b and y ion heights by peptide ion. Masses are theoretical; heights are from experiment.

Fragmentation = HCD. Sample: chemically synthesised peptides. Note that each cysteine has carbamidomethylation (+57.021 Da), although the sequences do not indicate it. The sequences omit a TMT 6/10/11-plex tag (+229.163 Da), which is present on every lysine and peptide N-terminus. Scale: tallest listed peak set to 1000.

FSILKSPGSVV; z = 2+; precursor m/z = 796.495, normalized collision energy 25
377.239 | 190 [b1]
458.261 | 230 [y5]
464.271 | 90 [b2]
524.352 | 190 [b5^2+]
545.293 | 120 [y6]
567.868 | 370 [b6^2+]
577.355 | 130 [b3]
644.905 | 60 [b8^2+]
688.421 | 440 [b9^2+]
690.439 | 130 [b4]
737.955 | 1000 [b10^2+]
902.551 | 140 [y7]
1015.635 | 120 [y8]
1047.697 | 110 [b5]
1134.729 | 150 [b6]
1215.751 | 150 [y10]

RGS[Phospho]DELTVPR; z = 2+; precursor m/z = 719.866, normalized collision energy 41
175.119 | 850 [y1]
272.172 | 1000 [y2]
371.240 | 160 [y3]
386.271 | 320 [b1]
427.684 | 140 [b5^2+]
443.293 | 70 [b2]
472.288 | 140 [y4]
585.372 | 310 [y5]
714.414 | 560 [y6]
829.441 | 60 [y7]

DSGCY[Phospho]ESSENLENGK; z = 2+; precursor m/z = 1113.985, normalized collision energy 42
345.197 | 1000 [b1]
376.276 | 330 [y1]
432.229 | 230 [b2]
433.297 | 510 [y2]
489.251 | 240 [b3]
547.340 | 430 [y3]
649.281 | 260 [b4]
676.383 | 280 [y4]
789.467 | 190 [y5]
892.311 | 110 [b5]
903.510 | 120 [y6]
1021.354 | 130 [b6]
1438.503 | 80 [b10]

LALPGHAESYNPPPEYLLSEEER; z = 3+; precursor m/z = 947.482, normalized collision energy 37
175.119 | 110 [y1]
304.162 | 160 [y2]
343.254 | 170 [b1]
409.758 | 1000 [b6^2+]
414.291 | 380 [b2]
433.204 | 80 [y3]
445.276 | 600 [b7^2+]
509.798 | 710 [b8^2+]
527.375 | 840 [b3]
553.314 | 410 [b9^2+]
562.247 | 40 [y4]
584.280 | 20 [y9^2+]
624.428 | 30 [b4]
632.806 | 90 [y10^2+]
634.845 | 40 [b10^2+]
649.279 | 140 [y5]
681.333 | 470 [y11^2+]
681.450 | 640 [b5]
691.867 | 210 [b11^2+]
729.859 | 120 [y12^2+]
740.393 | 40 [b12^2+]
762.363 | 130 [y6]
818.509 | 180 [b6]
875.447 | 80 [y7]
889.546 | 60 [b7]
1018.588 | 40 [b8]
1038.510 | 130 [y8]
1105.620 | 30 [b9]
1167.553 | 50 [y9]
1264.606 | 250 [y10]
1268.684 | 10 [b10]
1361.658 | 270 [y11]
1382.727 | 80 [b11]
1458.711 | 280 [y12]
1572.754 | 40 [y13]

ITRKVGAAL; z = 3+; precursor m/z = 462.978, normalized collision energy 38
132.102 | 1000 [y1]
203.139 | 556 [y2]
300.705 | 222 [b3^2+]
343.254 | 444 [b1]
444.302 | 111 [b2]
522.840 | 444 [y8^2+]
557.379 | 111 [b6^2+]
592.898 | 222 [b7^2+]